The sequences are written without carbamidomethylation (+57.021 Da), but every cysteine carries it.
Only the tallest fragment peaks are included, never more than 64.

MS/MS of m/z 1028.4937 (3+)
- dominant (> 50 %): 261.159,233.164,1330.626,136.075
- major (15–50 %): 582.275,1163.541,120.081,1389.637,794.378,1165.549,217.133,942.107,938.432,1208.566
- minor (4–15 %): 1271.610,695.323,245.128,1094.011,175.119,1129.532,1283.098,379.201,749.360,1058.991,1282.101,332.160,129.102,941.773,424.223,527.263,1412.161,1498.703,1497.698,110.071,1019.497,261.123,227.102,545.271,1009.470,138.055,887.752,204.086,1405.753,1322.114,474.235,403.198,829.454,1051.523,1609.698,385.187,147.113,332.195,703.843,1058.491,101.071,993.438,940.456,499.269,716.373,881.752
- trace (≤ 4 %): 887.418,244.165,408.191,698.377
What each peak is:
y1+ 175.119
y8+ 794.378
y10+ 938.432
y11+ 1009.470
y13+ 1163.541
y13++ 582.275
y15+ 1389.637
y15++ 695.323
y21++ 1058.491
y22++ 1094.011
y23++ 1129.532
y25++ 1208.566
y26++ 1282.101
y27++ 1330.626
y27+++ 887.418
y28++ 1412.161
y28+++ 941.773
b2+ 261.159
b3+ 424.223
y20-NH3++ 993.438
y27-NH3++ 1322.114
a2+ 233.164
PF-CO internal 217.133
PE internal 227.102
PF internal 245.128
YP internal 261.123
PFS internal 332.160
PFSA internal 403.198
YPF internal 408.191
PFSAA internal 474.235
PFSAAA internal 545.271
imm(Q) 101.071
imm(H) 110.071
imm(F) 120.081
imm(Y) 136.075
y27+++ iso1 887.752
y28+++ iso1 942.107
y21++ iso1 1058.991
Candidate: FLYPFSAAALQQHGYPEPGAGSPGSGYASR, very likely
Mods: none
Calculated monoisotopic mass: 3082.4573 Da
Mass error: +0.6 ppm
Matched intensity: 80%
Order taken from the database: F1-L2, S6-A7, L10-Y15, P16-E17, P18-G19, G21-S22, P23-S29

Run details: organism=Homo sapiens. Fragment ions were generated by HCD.